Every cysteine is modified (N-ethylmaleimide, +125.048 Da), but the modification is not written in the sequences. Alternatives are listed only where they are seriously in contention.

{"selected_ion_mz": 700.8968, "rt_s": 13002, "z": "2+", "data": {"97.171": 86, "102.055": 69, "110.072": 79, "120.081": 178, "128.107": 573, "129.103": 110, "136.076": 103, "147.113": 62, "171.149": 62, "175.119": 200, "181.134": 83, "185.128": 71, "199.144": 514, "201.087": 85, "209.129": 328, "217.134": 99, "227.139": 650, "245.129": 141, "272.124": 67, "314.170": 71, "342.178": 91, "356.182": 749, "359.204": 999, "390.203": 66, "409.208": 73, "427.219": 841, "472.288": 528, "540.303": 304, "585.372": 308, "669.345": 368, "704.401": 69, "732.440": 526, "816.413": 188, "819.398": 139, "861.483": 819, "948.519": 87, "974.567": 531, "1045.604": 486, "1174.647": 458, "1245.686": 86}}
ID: [Acetyl]-LAEALEFLLPSR 0.90
Modified residues: acetylation on the N-terminus | Formula: C65H105N15O19 | Precursor mass error: +5.7 ppm | Bonds covered: 10 of 11 | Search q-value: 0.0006 | Protein match: Ubiquitin conjugation factor E4 A (Ube4A, Q9U4F8) | Taxon: Drosophila melanogaster
Ions assigned:
- y1 +R, 175.119
- y3 +PS, 359.204
- y4 +L, 472.288
- y5 +L, 585.372
- y6 +F, 732.440
- y7 +E, 861.483
- y8 +L, 974.567
- y9 +A, 1045.604
- y10 +E, 1174.647
- y11 +A, 1245.686
- b2 +[Acetyl]-LA, 227.139
- b3 +E, 356.182
- b4 +A, 427.219
- b5 +L, 540.303
- b6 +E, 669.345
- b7 +F, 816.413
- y3-NH3, 342.178
- b2-H2O, 209.129
- b4-H2O, 409.208
- a1, 128.107
- a2, 199.144
- int(AL), 185.128
- int(AE), 201.087
- int(AEA), 272.124
- int(EAL), 314.170
- int(LEF), 390.203
- immonium E, 102.055
- immonium F, 120.081

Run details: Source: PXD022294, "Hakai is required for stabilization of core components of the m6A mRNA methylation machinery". The sample was taken from Drosophila melanogaster. Recorded for this sample: strain: S2R+; material: cells; genotype: control knockdown (lacZ dsRNA). Protein cleavage by trypsin. Setup: Q Exactive Plus, HCD.